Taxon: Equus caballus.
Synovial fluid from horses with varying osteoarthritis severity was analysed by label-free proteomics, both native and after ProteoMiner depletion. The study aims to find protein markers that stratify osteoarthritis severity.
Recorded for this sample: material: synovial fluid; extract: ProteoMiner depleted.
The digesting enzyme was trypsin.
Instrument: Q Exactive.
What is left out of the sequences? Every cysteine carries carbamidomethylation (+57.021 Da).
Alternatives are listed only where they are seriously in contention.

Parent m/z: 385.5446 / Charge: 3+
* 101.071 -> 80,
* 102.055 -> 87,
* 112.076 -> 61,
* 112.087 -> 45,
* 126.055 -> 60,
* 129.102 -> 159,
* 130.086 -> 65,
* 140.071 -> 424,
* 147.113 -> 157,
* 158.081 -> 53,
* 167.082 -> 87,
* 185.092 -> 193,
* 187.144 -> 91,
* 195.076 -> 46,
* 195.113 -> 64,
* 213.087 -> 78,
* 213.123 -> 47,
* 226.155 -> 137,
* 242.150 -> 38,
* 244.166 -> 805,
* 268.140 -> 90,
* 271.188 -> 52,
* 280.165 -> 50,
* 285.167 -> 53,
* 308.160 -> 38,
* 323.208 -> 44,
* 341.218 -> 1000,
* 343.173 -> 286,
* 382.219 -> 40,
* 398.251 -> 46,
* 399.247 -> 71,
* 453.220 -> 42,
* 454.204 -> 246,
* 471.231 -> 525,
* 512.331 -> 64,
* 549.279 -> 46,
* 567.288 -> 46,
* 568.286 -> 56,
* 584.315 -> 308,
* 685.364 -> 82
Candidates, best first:
1. ETLQRADPPK (very likely)
Modified residues: none; Elemental formula: C49H83N15O17; Calculated mass: 1153.6091 Da; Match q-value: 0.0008; Precursor neutral mass: 1153.612 Da; Order not fixed by the main ion series: E1-D7
Assigned peaks:
mz,ion
341.218,y3
244.166,y2
471.231,int(QRAD)
343.173,int(RAD)
129.102,y1-H2O
147.113,y1
226.155,y2-H2O
102.055,a1
101.071,imm(Q)
213.087,b2-H2O
130.086,y1-NH3
398.251,int(LQR)
112.087,imm(R-NH3)
323.208,y3-H2O